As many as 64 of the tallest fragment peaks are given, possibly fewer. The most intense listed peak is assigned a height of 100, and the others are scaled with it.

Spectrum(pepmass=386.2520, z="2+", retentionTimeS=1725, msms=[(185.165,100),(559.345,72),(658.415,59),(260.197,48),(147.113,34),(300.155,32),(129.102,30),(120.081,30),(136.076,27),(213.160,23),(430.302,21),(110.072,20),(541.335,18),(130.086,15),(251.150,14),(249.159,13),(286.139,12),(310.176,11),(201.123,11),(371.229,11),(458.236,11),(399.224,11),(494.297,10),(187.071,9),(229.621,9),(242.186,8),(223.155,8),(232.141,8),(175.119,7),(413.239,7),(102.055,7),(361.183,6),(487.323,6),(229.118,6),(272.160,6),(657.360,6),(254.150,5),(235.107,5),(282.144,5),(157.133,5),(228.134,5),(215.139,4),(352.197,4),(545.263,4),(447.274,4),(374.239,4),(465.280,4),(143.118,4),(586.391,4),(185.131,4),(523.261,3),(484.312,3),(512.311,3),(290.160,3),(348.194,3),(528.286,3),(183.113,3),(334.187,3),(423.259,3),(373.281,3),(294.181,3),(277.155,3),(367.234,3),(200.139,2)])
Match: IVEGILK
Assignment confidence: confident
Other contenders: none close
Mods: none; Error: -1.0 ppm; Explained intensity: 67%; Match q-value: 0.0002; Source protein: Elongin-B (ELOB, Q15370); Protein positions: 30-36; Taxon: Homo sapiens; Neutral mass: 770.489 Da; Order taken from the database: none
Peaks accounted for:
* 102.06 = imm. E
* 129.10 = y(1)-H2O
* 130.09 = y(1)-NH3
* 147.11 = y(1)
* 185.17 = a(2)
* 187.07 = int EG
* 201.12 = int VE-CO
* 213.16 = b(2)
* 229.12 = int VE
* 242.19 = y(2)-H2O
* 260.20 = y(2)
* 282.14 = int EGI-H2O
* 286.14 = int VEG
* 300.16 = int EGI
* 371.23 = a(4)
* 373.28 = y(3)
* 399.22 = b(4)
* 413.24 = int EGIL
* 430.30 = y(4)
* 484.31 = a(5)
* 494.30 = b(5)-H2O
* 512.31 = b(5)
* 541.34 = y(5)-H2O
* 559.35 = y(5)
* 658.42 = y(6)

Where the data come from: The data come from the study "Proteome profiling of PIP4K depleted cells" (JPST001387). Sample origin: Homo sapiens. Experimental condition: strain: U2OS; material: cells. Digestion of the proteins employed trypsin. These spectra were measured on Q Exactive.